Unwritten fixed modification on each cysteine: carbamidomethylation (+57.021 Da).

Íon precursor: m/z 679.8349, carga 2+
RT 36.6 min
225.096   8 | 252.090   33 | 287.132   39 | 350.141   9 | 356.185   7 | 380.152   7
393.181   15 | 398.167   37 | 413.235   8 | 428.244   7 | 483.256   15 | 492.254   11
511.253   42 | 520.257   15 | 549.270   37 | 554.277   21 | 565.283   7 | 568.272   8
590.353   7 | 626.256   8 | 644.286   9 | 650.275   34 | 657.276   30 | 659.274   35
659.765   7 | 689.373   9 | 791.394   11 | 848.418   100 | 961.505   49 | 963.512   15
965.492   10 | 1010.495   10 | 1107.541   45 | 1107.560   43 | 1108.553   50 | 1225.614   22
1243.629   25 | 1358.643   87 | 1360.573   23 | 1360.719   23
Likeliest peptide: DPGQLGLEGVMDK
Confidence in the match: 0.99
Mods: none
Formula: C57H95N15O21S
Calculated monoisotopic mass: 1357.6548 Da
Matched intensity: 39%
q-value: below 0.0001
Protein: Zinc-dependent metalloprotease, MMP subfamily 2 (CCNA_03467, A0A0H3CF07)
Organism: Caulobacter vibrioides
Neutral mass: 1357.655 Da
Annotated peaks:
225.096   8 = unassigned | 252.090   33 = unassigned | 287.132   39 = unassigned | 350.141   9 = unassigned | 356.185   7 = unassigned | 380.152   7 = b4-H2O+
393.181   15 = y3+ | 398.167   37 = b4+ | 413.235   8 = unassigned | 428.244   7 = unassigned | 483.256   15 = a5+ | 492.254   11 = y4+
511.253   42 = b5+ | 520.257   15 = unassigned | 549.270   37 = y5+ | 554.277   21 = unassigned | 565.283   7 = y11-NH3++ | 568.272   8 = b6+
590.353   7 = unassigned | 626.256   8 = unassigned | 644.286   9 = unassigned | 650.275   34 = unassigned | 657.276   30 = unassigned | 659.274   35 = unassigned
659.765   7 = unassigned | 689.373   9 = unassigned | 791.394   11 = y7+ | 848.418   100 = y8+ | 961.505   49 = y9+ | 963.512   15 = unassigned
965.492   10 = unassigned | 1010.495   10 = unassigned | 1107.541   45 = unassigned | 1107.560   43 = unassigned | 1108.553   50 = unassigned | 1225.614   22 = y12-H2O+
1243.629   25 = y12+ | 1358.643   87 = unassigned | 1360.573   23 = unassigned | 1360.719   23 = unassigned

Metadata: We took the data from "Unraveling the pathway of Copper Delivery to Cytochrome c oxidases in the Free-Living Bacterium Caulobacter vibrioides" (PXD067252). Sample organism: Caulobacter vibrioides NA1000. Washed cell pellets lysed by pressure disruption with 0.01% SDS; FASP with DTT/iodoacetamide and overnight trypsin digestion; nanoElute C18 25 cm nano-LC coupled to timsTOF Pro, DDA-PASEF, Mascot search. Sample details: strain: NA1000; material: whole cells. Proteolysis was carried out with trypsin. Data acquired on timsTOF Pro.